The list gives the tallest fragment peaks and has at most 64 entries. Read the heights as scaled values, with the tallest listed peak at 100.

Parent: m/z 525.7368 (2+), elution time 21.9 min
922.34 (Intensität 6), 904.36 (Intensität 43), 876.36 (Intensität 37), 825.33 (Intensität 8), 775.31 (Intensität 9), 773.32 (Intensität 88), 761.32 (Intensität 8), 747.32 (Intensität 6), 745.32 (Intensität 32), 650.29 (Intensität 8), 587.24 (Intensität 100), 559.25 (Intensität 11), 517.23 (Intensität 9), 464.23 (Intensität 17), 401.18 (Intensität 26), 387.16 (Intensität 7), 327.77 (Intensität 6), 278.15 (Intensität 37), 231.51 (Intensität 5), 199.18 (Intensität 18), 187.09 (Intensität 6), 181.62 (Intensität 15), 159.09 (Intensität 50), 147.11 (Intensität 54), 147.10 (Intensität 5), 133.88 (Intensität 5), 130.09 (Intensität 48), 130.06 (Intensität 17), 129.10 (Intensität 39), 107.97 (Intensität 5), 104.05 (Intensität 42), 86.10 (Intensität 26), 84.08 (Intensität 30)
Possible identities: {"REDGEWMK": "95%"}
PTMs: none
Intensity explained: 81%
Bonds covered: 4 of 7
Source protein: Succinate dehydrogenase [ubiquinone] flavoprotein subunit 1, mitochondrial (SDH1-1, O82663)
Observed mass: 1049.459 Da
Order not shown by the fragments: R1-D3, G4-E5
Explained peaks: 84.08: K-NH3 immonium | 104.05: M immonium | 129.10: y1-H2O | 130.09: y1-NH3 | 147.11: y1 | 159.09: W immonium | 278.15: y2 | 387.16: b6^2 | 401.18: b3 | 464.23: y3 | 559.25: a5 | 587.24: b5 | 650.29: y5 | 745.32: a6 | 773.32: b6 | 876.36: a7 | 904.36: b7

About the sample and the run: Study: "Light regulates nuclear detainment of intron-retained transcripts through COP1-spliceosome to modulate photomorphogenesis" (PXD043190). The analysed material came from Arabidopsis thaliana. Experimental condition: genotype: DCS1 overexpression (YFP tag); treatment: immunoprecipitation bait DCS1 (YFP tag). Enzymatic digestion was performed using trypsin. Spectra were recorded on Orbitrap Fusion using HCD fragmentation.